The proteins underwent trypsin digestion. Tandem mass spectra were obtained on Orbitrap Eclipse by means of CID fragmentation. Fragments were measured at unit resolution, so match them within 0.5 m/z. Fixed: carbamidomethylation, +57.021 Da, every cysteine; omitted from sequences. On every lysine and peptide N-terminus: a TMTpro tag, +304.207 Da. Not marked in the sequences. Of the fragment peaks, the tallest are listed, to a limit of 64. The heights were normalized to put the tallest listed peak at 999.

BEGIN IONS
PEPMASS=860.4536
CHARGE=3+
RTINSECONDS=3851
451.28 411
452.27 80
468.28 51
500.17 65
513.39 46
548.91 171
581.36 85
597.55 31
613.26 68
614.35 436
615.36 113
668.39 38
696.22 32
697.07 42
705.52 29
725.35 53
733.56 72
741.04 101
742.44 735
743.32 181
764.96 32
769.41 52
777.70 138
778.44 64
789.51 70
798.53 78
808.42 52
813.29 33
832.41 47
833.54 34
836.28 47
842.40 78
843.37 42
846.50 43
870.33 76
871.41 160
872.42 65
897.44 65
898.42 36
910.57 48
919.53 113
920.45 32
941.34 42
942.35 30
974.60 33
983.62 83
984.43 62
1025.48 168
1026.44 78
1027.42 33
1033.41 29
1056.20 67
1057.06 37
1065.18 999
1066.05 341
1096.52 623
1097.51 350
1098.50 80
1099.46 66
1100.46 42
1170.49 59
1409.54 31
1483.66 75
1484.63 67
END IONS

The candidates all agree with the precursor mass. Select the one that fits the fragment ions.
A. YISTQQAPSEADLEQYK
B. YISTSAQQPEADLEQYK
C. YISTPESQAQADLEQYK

A = YISTQQAPSEADLEQYK. Ion matches (b and y): 19 for A, 13 for B and 13 for C.

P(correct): 99%
Fragment annotation:
451.28 y1
614.35 y2
871.41 y4
1170.49 y7
1483.66 y10
777.70 y11²⁺
468.28 b1
581.36 b2
668.39 b3
769.41 b4
897.44 b5
1025.48 b6
1096.52 b7
548.91 b7²⁺
741.04 b11²⁺
798.53 b12²⁺
919.53 b14²⁺
983.62 b15²⁺
1065.18 b16²⁺
725.35 y3-NH3
742.44 y3 or y10²⁺
452.27 y1 13C
615.36 y2 13C
872.42 y4 13C
898.42 b5 13C
1026.44 b6 13C
1097.51 b7 13C
1484.63 y10 13C